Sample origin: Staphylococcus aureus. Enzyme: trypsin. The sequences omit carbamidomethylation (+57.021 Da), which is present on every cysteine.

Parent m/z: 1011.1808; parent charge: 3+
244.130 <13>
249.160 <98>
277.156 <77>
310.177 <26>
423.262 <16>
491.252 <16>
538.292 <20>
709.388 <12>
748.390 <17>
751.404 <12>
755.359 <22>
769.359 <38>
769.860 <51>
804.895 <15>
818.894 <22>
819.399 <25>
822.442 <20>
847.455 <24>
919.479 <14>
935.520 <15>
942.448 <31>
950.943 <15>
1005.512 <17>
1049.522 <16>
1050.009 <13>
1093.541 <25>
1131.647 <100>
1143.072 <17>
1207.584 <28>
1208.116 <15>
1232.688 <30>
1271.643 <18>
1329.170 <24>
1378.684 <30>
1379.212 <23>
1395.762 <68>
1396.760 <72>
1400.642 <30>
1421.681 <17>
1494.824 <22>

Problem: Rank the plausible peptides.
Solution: YIVDKEVSMGYDHVYTPVLANVDLYK
ID confidence: confident

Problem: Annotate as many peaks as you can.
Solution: 1131.647 [y10] | 249.160 [a2] | 277.156 [b2] | 1396.760 [y12 isotope] | 1395.762 [y12] | 769.860 [b13++ isotope] | 769.359 [b13++] | 942.448 [b16-NH3++] | 1400.642 [b12] | 1232.688 [y11] | 310.177 [y2] | 819.399 [b14++ isotope] | 847.455 [b7] | 818.894 [b14++] | 1494.824 [y13] | 538.292 [y4] | 822.442 [y7] | 1005.512 [p-NH3+++] | 748.390 [b6] | 1049.522 [y18++] | 491.252 [b4] | 423.262 [y3] | 935.520 [y8] | 950.943 [b16++] | 244.130 [int DK] | 751.404 [y6]

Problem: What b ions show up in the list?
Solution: b2, b4, b6, b7, b12, b13, b14 and b16.

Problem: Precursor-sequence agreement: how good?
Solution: The calculated m/z is 1011.1756, so the error is +5.2 ppm.